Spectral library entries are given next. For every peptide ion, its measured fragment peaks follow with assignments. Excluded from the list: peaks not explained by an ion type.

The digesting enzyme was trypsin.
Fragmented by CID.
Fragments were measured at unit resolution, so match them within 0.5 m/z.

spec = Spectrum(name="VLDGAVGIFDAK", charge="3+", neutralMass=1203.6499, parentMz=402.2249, mz=[213.2, 218.3, 278.2, 297.4, 306.7, 325.9, 333.3, 363.3, 367.2, 375.4, 456.2, 457.2, 480.4, 481.4, 555.3, 556.3, 593.4, 612.3, 613.3, 650.4, 651.4, 725.3], rel=[54, 80, 140, 143, 157, 544, 44, 532, 154, 73, 248, 50, 1000, 130, 445, 60, 139, 382, 92, 395, 66, 41], label=["b2", "y2", "b6^2", "y5^2", "b7^2", "y6^2", "y3", "b8^2", "b4-18", "y7^2", "b5", "b5+i", "y4", "y4+i", "b6", "b6+i", "y5", "b7", "b7+i", "y6", "y6+i", "b8"])
Estimated probability: 99%

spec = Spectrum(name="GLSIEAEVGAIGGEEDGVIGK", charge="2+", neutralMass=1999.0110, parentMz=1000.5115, mz=[781.6, 799.6, 846.5, 856.5, 872.0, 903.6, 904.6, 909.6, 910.6, 915.8, 927.5, 928.7, 960.5, 961.6, 972.4, 1022.6, 1023.6, 1040.7, 1041.7, 1073.7, 1074.7, 1079.6, 1097.8, 1144.8, 1145.7, 1201.7, 1202.7, 1300.8, 1301.9, 1666.0, 1666.9, 1683.9, 1684.8, 1797.0, 1798.1], rel=[83, 137, 69, 42, 47, 299, 69, 174, 71, 105, 178, 61, 1000, 298, 97, 106, 52, 242, 110, 242, 103, 71, 117, 128, 54, 533, 320, 131, 74, 49, 46, 135, 87, 164, 74], label=["b8-18", "b8", "y8", "b9", "y18^2", "y9", "y9+i", "b10-18", "b10-18+i", "y19^2", "b10", "b10+i", "y10", "y10+i", "y20^2", "b11-18", "b11-18+i", "b11", "b11+i", "y11", "y11+i", "b12-18", "b12", "y12", "y12+i", "y13", "y13+i", "y14", "y14+i", "b18-18", "b18-18+i", "b18", "b18+i", "b19", "b19+i"])
Estimated probability: 99%

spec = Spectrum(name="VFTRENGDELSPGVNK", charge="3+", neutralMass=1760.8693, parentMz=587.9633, mz=[219.1, 451.4, 487.3, 514.3, 515.4, 525.0, 601.5, 602.5, 625.0, 673.5, 714.4, 715.5, 758.6, 843.6, 1048.4], rel=[165, 135, 163, 1000, 408, 650, 878, 456, 597, 124, 340, 105, 984, 152, 237], label=["a2", "b8-18^2", "b4-17", "y5", "y5+i", "b9^2", "y6", "y6+i", "b11^2", "b12^2", "y7", "y7+i", "y14^2", "y8", "b9"])
Estimated probability: 99%

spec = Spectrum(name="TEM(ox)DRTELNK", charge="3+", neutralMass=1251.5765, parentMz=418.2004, mz=[203.1, 231.1, 374.2, 381.0, 412.3, 438.4, 511.9, 576.5], rel=[56, 113, 25, 50, 159, 72, 1000, 186], label=["a2", "b2", "y3", "y6^2", "prec-18^3", "y7^2", "y8^2", "y9^2"])
Estimated probability: 99%